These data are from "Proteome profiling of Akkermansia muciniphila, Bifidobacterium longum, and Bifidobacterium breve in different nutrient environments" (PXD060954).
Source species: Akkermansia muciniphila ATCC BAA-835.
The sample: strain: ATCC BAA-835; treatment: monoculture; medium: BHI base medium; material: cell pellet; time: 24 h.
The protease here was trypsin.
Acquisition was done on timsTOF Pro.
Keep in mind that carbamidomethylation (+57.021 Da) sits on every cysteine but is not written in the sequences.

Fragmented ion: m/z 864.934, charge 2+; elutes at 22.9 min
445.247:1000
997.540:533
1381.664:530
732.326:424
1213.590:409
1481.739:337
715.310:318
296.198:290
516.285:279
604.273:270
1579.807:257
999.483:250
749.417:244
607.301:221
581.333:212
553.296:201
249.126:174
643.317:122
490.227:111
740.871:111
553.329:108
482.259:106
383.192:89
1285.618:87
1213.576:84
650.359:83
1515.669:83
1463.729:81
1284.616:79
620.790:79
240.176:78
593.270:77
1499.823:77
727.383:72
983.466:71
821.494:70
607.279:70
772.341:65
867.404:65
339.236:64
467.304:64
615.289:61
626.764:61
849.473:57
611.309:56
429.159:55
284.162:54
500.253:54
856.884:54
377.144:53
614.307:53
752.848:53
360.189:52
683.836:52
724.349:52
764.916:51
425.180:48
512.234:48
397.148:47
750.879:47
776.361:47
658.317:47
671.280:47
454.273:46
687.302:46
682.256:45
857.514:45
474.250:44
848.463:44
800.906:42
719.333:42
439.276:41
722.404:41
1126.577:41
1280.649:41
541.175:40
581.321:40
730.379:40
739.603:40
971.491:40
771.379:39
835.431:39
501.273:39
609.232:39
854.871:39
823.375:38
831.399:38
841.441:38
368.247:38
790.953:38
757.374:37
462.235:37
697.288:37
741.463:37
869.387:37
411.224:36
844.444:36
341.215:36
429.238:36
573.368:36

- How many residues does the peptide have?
  The peptide has 16 residues.

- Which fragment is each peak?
  y2 +VM (249.126) | y4 +PV (445.247) | y5 +A (516.285) | y7 +DV (730.379) | y10 +PAV (997.540) | b3 +FND (377.144) | b4 +L (490.227) | b5 +N (604.273) | b6 +Q (732.326) | b9 +PAV (999.483) | b11 +DV (1213.590) | b12 +A (1284.616) | b13 +P (1381.664) | b15 +VV (1579.807) | b6-NH3 (715.310) | b14-NH3 (1463.729) | a4 (462.235) | a9 (971.491) | int(PVV) (296.198) | int(PAVD) (383.192) | int(PAVDV) (482.259) | int(PAVDVA) (553.296) | b12 M+1 (1285.618)

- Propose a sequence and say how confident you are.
  FNDLNQPAVDVAPVVM (99%)